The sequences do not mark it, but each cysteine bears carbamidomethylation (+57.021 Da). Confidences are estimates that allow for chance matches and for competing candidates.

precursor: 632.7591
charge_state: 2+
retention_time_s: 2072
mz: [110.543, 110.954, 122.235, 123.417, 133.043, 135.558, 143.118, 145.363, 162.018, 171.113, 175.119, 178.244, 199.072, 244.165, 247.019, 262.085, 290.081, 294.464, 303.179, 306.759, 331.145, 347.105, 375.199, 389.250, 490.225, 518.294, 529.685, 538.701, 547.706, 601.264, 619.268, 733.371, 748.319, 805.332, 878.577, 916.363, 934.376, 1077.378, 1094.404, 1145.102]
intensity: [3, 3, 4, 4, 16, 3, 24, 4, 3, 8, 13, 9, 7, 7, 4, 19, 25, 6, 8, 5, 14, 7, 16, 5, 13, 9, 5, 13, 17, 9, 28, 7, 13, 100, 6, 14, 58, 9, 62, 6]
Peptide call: GICEGEEDAER
Certainty: confident
Modifications: only the fixed ones
Calculated mass: 1263.5037 Da
Error: -0.1 ppm
Matched intensity: 82%
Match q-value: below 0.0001
From protein: Laminin subunit beta-1 (lam-1, O44565)
Protein positions: 418-428
Matched peaks: y1 (175.119), y3 (375.199), y4 (490.225), y5 (619.268), y6 (748.319), y7 (805.332), y8 (934.376), y9 (1094.404), y9^2 (547.706), b2 (171.113), b3 (331.145), y5-H2O (601.264), y8-H2O (916.363), y9-NH3 (1077.378), y9-H2O^2 (538.701), a2 (143.118), internal CE-CO (262.085), internal CE (290.081), internal CEG (347.105), imm C(cam) (133.043)

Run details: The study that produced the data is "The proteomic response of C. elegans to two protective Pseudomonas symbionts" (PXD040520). The biological source of the sample is Caenorhabditis elegans. About 1,500 worms per replicate were lysed with SDS/guanidinium buffer, sonicated with glass beads, reduced, alkylated and digested by SP3. Label-free DDA HCD nanoLC-MS/MS used a 2 h gradient on a 50 cm C18 column with an Orbitrap Fusion Lumos. Sample conditions: material: whole body; genotype: wild type; treatment: Escherichia coli OP50 (control); time: 12 h post L4 (young adult); medium: peptone-free medium plates. Proteolysis: trypsin. Instrument: Orbitrap Fusion Lumos; fragmentation: HCD.